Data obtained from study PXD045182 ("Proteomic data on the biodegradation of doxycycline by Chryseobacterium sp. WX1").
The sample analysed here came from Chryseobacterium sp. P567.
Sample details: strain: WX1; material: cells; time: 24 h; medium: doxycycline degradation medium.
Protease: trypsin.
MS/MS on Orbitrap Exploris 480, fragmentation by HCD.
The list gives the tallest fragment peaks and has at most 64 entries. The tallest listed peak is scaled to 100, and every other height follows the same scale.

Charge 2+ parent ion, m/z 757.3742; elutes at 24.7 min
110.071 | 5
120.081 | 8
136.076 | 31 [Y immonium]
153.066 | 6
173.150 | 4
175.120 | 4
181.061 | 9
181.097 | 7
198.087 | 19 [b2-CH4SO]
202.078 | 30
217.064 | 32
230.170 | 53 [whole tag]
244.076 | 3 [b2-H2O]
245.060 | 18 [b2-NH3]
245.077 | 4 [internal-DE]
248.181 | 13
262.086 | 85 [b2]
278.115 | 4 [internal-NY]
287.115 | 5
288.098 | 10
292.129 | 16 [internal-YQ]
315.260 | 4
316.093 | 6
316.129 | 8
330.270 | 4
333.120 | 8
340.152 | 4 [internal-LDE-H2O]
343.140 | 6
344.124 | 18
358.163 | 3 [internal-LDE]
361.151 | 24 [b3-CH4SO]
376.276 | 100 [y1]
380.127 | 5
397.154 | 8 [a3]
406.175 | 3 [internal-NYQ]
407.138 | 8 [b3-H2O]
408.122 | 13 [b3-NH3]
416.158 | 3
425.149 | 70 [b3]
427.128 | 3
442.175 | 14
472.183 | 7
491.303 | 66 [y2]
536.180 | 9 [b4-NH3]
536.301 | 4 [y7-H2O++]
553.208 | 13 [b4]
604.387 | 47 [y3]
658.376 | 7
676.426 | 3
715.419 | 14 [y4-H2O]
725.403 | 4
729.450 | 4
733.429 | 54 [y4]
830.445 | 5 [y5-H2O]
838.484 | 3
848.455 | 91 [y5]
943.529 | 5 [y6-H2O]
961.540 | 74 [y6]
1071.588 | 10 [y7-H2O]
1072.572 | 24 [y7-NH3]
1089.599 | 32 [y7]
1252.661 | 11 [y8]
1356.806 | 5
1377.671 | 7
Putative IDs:
- M(ox)NYQLDEIDK(tmt), secure
PTMs: oxidation on M1 and a TMT 6/10/11-plex tag on K10; Molecular formula: C62[13C]4H105N14[15N]O23S; Calculated monoisotopic mass: 1512.7333 Da; Matched intensity: 79%; Backbone bonds with an ion: 8 of 9; Observed mass: 1512.734 Da; Residues the ladder does not order: M1-N2